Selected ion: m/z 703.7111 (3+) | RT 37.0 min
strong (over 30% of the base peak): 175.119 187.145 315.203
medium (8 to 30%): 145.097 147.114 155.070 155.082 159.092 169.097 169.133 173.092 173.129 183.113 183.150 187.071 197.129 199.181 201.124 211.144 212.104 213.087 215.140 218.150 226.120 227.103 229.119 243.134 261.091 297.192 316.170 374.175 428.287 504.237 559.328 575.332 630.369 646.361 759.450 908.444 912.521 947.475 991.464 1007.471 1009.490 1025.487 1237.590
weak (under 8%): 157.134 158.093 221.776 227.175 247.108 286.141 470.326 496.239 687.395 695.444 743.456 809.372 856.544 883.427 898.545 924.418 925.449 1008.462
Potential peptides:
1) TAFRMDSVTVELLAM[+15.9949]LPAK (likely, 70%)
2) TAFRM[+15.9949]DSVTVELLAMLPAK (long shot, 30%)
The site of the modification is ambiguous.
Interpreted peaks for the leading candidate: a2 at 145.097, y1 at 147.114, b2-H2O at 155.082, b2 at 173.092, y2-NH3 at 201.124, y2 at 218.150, y3-H2O at 297.192, y3 at 315.203, y4 at 428.287, b9-H2O²⁺ at 496.239, y5 at 575.332, y6 at 646.361, y7-CH4SO at 695.444, y7 at 759.450, b7 at 809.372, b8 at 908.444, b9-H2O at 991.464, b9 at 1009.490, b11 at 1237.590

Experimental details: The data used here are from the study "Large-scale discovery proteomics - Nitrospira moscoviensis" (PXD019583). The sample under study is from Nitrospira moscoviensis. Experimental condition: strain: M-1; genome: NZ_CP011801.1; material: cells; medium: NOB mineral salts medium with nitrite; setting: membrane bioreactor, steady state; extract: membrane protein fraction (DDM solubilised). The sample was digested using trypsin. The spectra were recorded on Q Exactive.